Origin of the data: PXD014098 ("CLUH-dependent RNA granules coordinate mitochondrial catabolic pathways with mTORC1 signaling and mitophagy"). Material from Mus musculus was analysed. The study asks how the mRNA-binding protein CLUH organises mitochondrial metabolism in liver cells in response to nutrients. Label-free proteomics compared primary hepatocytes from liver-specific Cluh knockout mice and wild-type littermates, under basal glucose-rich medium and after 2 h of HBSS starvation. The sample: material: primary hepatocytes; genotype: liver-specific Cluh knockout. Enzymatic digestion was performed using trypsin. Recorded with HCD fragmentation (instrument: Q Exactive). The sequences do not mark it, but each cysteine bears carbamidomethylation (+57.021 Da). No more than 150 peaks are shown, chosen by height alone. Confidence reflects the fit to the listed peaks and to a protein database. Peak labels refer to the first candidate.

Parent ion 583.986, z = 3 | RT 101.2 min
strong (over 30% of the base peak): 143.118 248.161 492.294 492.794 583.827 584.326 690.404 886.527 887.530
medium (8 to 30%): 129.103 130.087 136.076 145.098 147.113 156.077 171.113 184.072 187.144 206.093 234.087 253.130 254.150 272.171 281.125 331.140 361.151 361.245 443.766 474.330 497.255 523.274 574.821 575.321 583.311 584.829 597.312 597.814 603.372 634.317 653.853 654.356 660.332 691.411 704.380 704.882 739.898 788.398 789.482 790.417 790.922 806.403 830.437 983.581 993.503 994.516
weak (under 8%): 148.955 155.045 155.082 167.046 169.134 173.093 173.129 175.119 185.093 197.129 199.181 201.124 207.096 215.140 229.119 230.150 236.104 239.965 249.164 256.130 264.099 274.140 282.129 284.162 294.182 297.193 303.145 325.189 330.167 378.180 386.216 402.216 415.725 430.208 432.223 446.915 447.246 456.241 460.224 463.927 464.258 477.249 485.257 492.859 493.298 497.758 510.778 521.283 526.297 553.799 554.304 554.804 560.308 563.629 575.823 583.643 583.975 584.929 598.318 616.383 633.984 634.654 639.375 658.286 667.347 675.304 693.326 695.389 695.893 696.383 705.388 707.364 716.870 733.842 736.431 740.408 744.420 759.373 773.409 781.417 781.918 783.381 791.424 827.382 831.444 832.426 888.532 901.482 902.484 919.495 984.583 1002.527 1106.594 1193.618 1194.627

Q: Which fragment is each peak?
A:
175.119,y1
272.171,y2
386.216,y3
523.274,y4
660.332,y5
773.409,y6
830.437,y7
415.725,y7^2
993.503,y8
497.255,y8^2
1106.594,y9
553.799,y9^2
1193.618,y10
597.312,y10^2
653.853,y11^2
704.380,y12^2
790.417,y14^2
171.113,b2
739.898,b14^2
781.417,y14-18^2
254.150,b3-18
325.189,b4-18
143.118,a2
256.130,int TAT-18
274.140,int TAT
136.076,immonium Y
497.758,y8^2+i
554.304,y9^2+i
554.804,y9^2+2i
597.814,y10^2+i
598.318,y10^2+2i
654.356,y11^2+i
704.882,y12^2+i
705.388,y12^2+2i
781.918,y14-18^2+i
790.922,y14^2+i
791.424,y14^2+2i
831.444,y7+i
1194.627,y10+i

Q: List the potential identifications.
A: GITATISIYGLHHNPR (firm)

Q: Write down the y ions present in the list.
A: y1, y2, y3, y4, y5, y6, y7, y8, y9, y10, y11, y12 and y14.